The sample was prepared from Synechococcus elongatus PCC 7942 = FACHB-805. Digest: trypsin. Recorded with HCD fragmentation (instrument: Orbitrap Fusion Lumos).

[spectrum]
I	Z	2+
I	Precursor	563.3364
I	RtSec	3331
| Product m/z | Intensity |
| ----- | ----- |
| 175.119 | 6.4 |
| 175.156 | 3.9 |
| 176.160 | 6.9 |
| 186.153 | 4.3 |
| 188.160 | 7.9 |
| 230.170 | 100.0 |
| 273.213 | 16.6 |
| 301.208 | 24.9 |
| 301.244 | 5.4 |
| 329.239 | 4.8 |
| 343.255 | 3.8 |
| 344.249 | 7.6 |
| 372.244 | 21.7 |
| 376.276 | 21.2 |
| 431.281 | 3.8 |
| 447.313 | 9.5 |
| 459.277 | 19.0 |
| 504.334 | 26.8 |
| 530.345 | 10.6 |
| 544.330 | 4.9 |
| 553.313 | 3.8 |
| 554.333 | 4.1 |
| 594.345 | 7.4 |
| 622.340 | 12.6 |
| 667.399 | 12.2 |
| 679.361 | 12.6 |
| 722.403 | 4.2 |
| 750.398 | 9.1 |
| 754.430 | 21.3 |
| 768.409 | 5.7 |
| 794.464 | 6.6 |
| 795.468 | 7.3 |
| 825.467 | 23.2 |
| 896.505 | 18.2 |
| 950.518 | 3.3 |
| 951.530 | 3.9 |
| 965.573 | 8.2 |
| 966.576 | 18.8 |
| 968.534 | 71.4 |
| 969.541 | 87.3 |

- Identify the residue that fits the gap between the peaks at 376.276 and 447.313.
  That is a gap of 71.037, so it matches alanine (A) (residue mass 71.037).

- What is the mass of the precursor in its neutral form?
  (m/z − 1.00728) × 2 = 1124.658 Da.

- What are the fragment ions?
  230.170 (intact tag), 504.334 (y3+), 301.208 (b1+), 825.467 (y6+), 372.244 (b2+), 754.430 (y5+), 376.276 (y1+), 459.277 (b3+), 273.213 (a1+), 679.361 (b5+), 622.340 (b4+), 667.399 (y4+), 447.313 (y2+), 750.398 (b6+), 344.249 (a2+), 594.345 (a4+), 722.403 (a6+), 554.333 (precursor-H2O++), 431.281 (a3+)

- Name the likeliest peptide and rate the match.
  [+229.1629]-AASYGAK[+229.1629]
ID confidence: 99%
Could also be: none in contention

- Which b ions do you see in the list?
  b1, b2, b3, b4, b5 and b6.

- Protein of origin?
  Glutathione reductase (Synpcc7942_0842, Q31PZ6), residues 23 to 29 (not unique: other genes encoding it, 1).